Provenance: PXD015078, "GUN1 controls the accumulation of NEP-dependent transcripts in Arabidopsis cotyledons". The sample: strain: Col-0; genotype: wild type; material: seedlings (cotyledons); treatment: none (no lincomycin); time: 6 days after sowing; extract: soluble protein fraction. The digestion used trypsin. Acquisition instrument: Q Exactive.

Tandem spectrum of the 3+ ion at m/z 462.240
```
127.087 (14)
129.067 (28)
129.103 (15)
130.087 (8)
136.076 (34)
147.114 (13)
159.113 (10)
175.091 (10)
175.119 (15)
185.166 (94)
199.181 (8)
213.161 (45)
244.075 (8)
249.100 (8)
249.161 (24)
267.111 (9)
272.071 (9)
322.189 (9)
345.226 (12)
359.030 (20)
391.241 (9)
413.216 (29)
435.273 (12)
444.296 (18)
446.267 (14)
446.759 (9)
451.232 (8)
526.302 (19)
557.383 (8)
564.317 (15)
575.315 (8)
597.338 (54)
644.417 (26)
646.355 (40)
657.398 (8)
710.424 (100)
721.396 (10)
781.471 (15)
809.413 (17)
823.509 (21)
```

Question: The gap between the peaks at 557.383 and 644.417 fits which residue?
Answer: The spacing comes out at 87.034. That corresponds to serine (S), residue mass 87.032.

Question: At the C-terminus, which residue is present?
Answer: The residue is arginine (R).

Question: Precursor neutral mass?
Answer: M = (m/z − 1.00728) × 3 = 1383.698 Da.

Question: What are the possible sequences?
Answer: EC[+57.0215]SVQHSIVGIR
Probability: 99%
Alternatives: nothing close

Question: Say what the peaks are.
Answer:
175.119,y1
272.071,b2-H2O
345.226,y3
391.241,y7²⁺
444.296,y4
446.267,y8-H2O²⁺
446.759,y8-NH3²⁺
557.383,y5
644.417,y6
781.471,y7

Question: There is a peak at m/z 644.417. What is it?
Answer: Peak at m/z 644.417, assigned y6: the last 6 residues (SIVGIR), charge 1+.